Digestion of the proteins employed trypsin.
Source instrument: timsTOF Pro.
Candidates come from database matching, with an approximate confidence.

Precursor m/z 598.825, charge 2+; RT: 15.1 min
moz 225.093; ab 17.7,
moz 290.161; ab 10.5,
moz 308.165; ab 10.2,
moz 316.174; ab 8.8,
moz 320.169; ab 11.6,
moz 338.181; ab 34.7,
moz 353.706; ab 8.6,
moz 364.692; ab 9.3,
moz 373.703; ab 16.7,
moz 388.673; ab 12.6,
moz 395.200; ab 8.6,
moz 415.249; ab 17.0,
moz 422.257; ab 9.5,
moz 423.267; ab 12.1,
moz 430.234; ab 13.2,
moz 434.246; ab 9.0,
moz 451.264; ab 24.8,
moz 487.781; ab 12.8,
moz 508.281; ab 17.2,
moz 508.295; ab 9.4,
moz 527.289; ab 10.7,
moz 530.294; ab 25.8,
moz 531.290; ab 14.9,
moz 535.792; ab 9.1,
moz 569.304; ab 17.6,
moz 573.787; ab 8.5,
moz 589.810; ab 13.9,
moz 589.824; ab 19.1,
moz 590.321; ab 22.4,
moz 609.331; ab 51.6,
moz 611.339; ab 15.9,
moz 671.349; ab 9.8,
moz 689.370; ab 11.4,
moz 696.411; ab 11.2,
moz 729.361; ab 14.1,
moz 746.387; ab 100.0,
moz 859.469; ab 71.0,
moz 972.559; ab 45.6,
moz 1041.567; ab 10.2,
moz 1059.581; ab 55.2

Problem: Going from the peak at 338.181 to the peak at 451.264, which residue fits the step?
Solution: The gap comes to 113.083. The residue that fits is leucine or isoleucine (L/I), residue mass 113.084.

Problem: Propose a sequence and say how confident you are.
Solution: HSLLHTLYGR (secure, 99%)

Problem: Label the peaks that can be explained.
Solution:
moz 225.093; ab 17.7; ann b(2),
moz 290.161; ab 10.5; ann ?,
moz 308.165; ab 10.2; ann ?,
moz 316.174; ab 8.8; ann ?,
moz 320.169; ab 11.6; ann b(3)-H2O,
moz 338.181; ab 34.7; ann b(3),
moz 353.706; ab 8.6; ann ?,
moz 364.692; ab 9.3; ann y(6)-H2O 2+,
moz 373.703; ab 16.7; ann y(6) 2+,
moz 388.673; ab 12.6; ann ?,
moz 395.200; ab 8.6; ann y(3),
moz 415.249; ab 17.0; ann ?,
moz 422.257; ab 9.5; ann ?,
moz 423.267; ab 12.1; ann a(4),
moz 430.234; ab 13.2; ann y(7) 2+,
moz 434.246; ab 9.0; ann ?,
moz 451.264; ab 24.8; ann b(4),
moz 487.781; ab 12.8; ann ?,
moz 508.281; ab 17.2; ann y(4),
moz 508.295; ab 9.4; ann ?,
moz 527.289; ab 10.7; ann ?,
moz 530.294; ab 25.8; ann y(9) 2+,
moz 531.290; ab 14.9; ann ?,
moz 535.792; ab 9.1; ann ?,
moz 569.304; ab 17.6; ann ?,
moz 573.787; ab 8.5; ann ?,
moz 589.810; ab 13.9; ann ?,
moz 589.824; ab 19.1; ann p-H2O 2+,
moz 590.321; ab 22.4; ann p-NH3 2+,
moz 609.331; ab 51.6; ann y(5),
moz 611.339; ab 15.9; ann ?,
moz 671.349; ab 9.8; ann b(6)-H2O,
moz 689.370; ab 11.4; ann b(6),
moz 696.411; ab 11.2; ann ?,
moz 729.361; ab 14.1; ann y(6)-NH3,
moz 746.387; ab 100.0; ann y(6),
moz 859.469; ab 71.0; ann y(7),
moz 972.559; ab 45.6; ann y(8),
moz 1041.567; ab 10.2; ann y(9)-H2O,
moz 1059.581; ab 55.2; ann y(9)

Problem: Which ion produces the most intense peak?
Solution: The signal at m/z 746.387 corresponds to y(6), namely the last 6 residues (HTLYGR), charge 1+.

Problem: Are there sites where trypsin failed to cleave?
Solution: The peptide contains none.

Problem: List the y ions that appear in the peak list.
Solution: y3, y4, y5, y6, y7, y8 and y9.